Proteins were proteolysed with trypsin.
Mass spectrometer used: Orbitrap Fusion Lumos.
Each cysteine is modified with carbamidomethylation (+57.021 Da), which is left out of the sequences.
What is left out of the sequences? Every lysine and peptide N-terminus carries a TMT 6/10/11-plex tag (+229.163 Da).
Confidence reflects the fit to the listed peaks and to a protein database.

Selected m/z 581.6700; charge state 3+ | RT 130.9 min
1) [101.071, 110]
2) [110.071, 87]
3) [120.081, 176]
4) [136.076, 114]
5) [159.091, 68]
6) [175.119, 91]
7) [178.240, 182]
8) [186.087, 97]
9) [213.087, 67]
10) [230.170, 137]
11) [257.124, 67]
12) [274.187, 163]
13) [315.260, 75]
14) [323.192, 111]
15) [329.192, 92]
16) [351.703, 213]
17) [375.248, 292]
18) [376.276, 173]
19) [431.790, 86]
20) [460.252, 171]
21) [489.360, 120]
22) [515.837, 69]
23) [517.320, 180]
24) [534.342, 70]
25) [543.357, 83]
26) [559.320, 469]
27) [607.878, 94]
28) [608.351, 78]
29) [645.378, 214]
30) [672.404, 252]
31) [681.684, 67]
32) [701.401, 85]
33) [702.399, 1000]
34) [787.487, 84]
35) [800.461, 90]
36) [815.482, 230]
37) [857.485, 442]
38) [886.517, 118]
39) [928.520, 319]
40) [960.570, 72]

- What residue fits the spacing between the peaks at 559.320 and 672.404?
  Taking the difference yields 113.084, in agreement with leucine or isoleucine (L/I), residue mass 113.084.

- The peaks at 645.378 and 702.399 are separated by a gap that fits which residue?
  The observed gap, 57.021, agrees with the residue mass of glycine (G), 57.021.

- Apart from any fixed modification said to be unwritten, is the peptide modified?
  The answer is no.

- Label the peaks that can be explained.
  - 175.119: y1+
- 274.187: y2+
- 460.252: y4+
- 559.320: y5+
- 672.404: y6+
- 800.461: y7+
- 857.485: y8+
- 928.520: y9+
- 517.320: b3+
- 645.378: b4+
- 702.399: b5+
- 815.482: b6+
- 886.517: b7+
- 787.487: a6+
- 186.087: internal QG
- 257.124: internal AGQ
- 101.071: imm Q
- 230.170: tag ion

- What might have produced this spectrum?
  SSLQGLAGQIVGEVR - very strong

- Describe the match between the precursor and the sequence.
  The expected m/z is 581.6703, making the error -0.4 ppm.